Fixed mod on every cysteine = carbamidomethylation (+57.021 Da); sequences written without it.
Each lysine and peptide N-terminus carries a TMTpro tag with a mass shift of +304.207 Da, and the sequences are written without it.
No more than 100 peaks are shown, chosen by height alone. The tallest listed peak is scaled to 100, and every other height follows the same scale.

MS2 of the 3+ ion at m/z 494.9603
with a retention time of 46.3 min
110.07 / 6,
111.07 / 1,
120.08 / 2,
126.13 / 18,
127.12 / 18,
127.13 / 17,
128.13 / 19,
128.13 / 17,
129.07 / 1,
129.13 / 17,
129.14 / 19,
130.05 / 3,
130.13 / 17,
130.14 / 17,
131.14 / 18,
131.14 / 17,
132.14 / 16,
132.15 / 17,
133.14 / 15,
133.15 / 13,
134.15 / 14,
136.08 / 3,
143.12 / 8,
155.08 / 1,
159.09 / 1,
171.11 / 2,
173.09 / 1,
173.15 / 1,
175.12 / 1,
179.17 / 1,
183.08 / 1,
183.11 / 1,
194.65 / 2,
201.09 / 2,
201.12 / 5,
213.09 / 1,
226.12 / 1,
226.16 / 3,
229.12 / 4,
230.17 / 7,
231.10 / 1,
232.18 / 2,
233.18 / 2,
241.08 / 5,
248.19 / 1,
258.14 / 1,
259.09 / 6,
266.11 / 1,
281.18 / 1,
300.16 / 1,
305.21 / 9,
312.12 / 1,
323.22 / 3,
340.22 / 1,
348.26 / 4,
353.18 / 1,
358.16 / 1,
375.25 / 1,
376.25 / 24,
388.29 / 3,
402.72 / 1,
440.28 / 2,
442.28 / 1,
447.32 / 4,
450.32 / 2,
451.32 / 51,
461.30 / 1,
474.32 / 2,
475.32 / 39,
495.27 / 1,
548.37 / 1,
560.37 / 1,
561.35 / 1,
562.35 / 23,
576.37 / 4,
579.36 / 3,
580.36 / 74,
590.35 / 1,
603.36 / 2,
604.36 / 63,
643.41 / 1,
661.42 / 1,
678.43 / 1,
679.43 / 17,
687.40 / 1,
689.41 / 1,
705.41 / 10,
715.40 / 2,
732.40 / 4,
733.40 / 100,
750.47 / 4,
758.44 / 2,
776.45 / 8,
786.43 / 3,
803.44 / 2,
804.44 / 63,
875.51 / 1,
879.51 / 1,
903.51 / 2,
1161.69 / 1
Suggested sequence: AVEEAVEK (prob. 99%)
Modifications: only the fixed ones
Elemental formula: C53[13C]14H113N11[15N]4O21
Calculated mass: 1481.8587 Da
Precursor mass error: +0.3 ppm
Intensity explained: 92%
Backbone bonds with an ion: 7 of 7
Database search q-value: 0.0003
From protein: Conserved oligomeric Golgi complex subunit 8 (Cog8, A6IYY8)
Observed mass: 1481.859 Da
Order not fixed by the main ion series: none
Matched peaks: tag reporter = 126.13 | tag reporter = 127.12 | tag reporter = 127.13 | tag reporter = 128.13 | tag reporter = 128.13 | tag reporter = 129.13 | tag reporter = 129.14 | tag reporter = 130.13 | tag reporter = 130.14 | tag reporter = 131.14 | tag reporter = 131.14 | tag reporter = 132.14 | tag reporter = 132.15 | tag reporter = 133.14 | tag reporter = 133.15 | tag reporter = 134.15 | int(AV-28) = 143.12 | int(AV) = 171.11 | int(EA-28) = 173.09 | int(EA-18) = 183.08 | int(EA) = 201.09 | int(VE-28) = 201.12 | y1^2 = 226.16 | int(VE) = 229.12 | int(EE-28) = 231.10 | int(EE-18) = 241.08 | int(EE) = 259.09 | int(EAV) = 300.16 | tag ion = 305.21 | y3^2 = 340.22 | a1 = 348.26 | int(VEE) = 358.16 | b1 = 376.25 | a2 = 447.32 | y1 = 451.32 | b2 = 475.32 | y2-18 = 562.35 | a3 = 576.37 | y2 = 580.36 | b3 = 604.36 | y3-18 = 661.42 | y3 = 679.43 | a4 = 705.41 | b4-18 = 715.40 | b4 = 733.40 | y4 = 750.47 | a5 = 776.45 | b5-18 = 786.43 | b5 = 804.44 | a6 = 875.51 | y5 = 879.51 | b6 = 903.51

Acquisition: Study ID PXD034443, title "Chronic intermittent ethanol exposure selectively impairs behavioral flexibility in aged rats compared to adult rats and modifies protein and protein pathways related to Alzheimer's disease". The material is from Rattus norvegicus. The sample: material: hippocampus; time: young adult (8 weeks old at start); tmt mix: ethanol gavage and water gavage rats; fraction: 15. The proteins had been digested by trypsin. Instrument | Q Exactive HF.